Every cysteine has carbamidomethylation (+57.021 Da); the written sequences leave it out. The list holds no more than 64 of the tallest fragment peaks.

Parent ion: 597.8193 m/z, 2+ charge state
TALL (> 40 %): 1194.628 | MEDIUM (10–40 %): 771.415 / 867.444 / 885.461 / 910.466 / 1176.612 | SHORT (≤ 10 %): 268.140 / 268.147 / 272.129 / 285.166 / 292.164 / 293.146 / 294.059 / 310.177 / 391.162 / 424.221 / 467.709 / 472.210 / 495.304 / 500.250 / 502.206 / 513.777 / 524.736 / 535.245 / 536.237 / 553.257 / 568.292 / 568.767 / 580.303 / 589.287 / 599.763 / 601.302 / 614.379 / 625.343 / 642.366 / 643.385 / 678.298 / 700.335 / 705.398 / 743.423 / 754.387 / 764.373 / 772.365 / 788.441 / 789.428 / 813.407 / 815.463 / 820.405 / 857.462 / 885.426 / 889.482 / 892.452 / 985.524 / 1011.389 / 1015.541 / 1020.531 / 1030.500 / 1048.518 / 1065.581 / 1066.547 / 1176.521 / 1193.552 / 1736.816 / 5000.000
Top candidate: QRPIFENYK [99%]
Molecular formula: C55H83N15O15; Monoisotopic mass: 1193.6193 Da; Explained intensity: 73%; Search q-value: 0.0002; Residues the ladder does not order: none
Assignments: {"y2": 310.177, "y3": 424.221, "y4": 553.257, "y5": 700.335, "y6": 813.407, "y7": 910.466, "y8": 1066.547, "b2": 285.166, "b4": 495.304, "b5": 642.366, "b6": 771.415, "b7": 885.461, "b8": 1048.518, "y2-H2O": 292.164, "y2-NH3": 293.146, "y4-H2O": 535.245, "y4-NH3": 536.237, "y7-H2O": 892.452, "b2-NH3": 268.140, "b5-NH3": 625.343, "b6-NH3": 754.387, "b7-H2O": 867.444, "b8-H2O": 1030.500, "a5": 614.379, "a6": 743.423, "a7": 857.462, "a8": 1020.531, "prec": 1194.628, "int(FEN)": 391.162, "int(PIFEN)": 601.302}

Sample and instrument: Sample origin: Adineta vaga. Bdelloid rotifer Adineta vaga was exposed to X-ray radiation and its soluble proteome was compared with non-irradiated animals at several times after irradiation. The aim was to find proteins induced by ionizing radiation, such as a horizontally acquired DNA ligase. Sample conditions: material: whole animal soluble protein extract. Digested with trypsin. For these measurements the instrument was timsTOF Pro.